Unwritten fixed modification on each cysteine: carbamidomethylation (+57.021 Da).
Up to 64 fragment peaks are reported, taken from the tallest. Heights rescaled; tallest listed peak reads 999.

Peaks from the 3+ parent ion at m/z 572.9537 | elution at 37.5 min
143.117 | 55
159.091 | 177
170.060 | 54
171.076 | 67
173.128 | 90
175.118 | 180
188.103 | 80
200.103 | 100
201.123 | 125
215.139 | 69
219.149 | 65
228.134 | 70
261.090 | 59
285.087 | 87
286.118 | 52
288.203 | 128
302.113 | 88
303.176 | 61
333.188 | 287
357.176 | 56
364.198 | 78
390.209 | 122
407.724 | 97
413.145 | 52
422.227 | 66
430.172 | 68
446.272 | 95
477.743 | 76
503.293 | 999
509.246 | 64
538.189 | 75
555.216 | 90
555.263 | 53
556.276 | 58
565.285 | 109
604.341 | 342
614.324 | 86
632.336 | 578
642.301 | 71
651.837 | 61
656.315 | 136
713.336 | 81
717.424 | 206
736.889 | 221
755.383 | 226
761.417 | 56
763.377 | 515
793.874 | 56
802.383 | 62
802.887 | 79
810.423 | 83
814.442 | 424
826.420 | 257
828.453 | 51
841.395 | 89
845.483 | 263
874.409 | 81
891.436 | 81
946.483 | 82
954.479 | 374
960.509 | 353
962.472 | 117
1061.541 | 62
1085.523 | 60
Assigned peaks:
y1: 175.12
y3: 333.19
y4: 446.27
y5: 503.29
y6: 632.34
y7: 763.38
y8: 891.44
y9: 962.47
y10: 1061.54
y15^2: 802.38
b2: 201.12
b5: 509.25
b6: 656.32
b7: 755.38
b8: 826.42
b9: 954.48
b9^2: 477.74
b10: 1085.52
y6-H2O: 614.32
y8-NH3: 874.41
y15-NH3^2: 793.87
a2: 173.13
int. AQ: 200.10
int. GLG: 228.13
int. ME: 261.09
int. EGLG: 357.18
y15^2 M+1: 802.89
Peptide candidates:
1. LSNGHFVAQMEGLGTR | 99%
Elemental formula: C73H117N23O23S
Explained intensity: 54%
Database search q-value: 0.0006
Precursor neutral mass: 1715.839 Da

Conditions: The specimen is from Homo sapiens. Digested with trypsin. Instrument used: Orbitrap Fusion Lumos. Fragmentation used: HCD.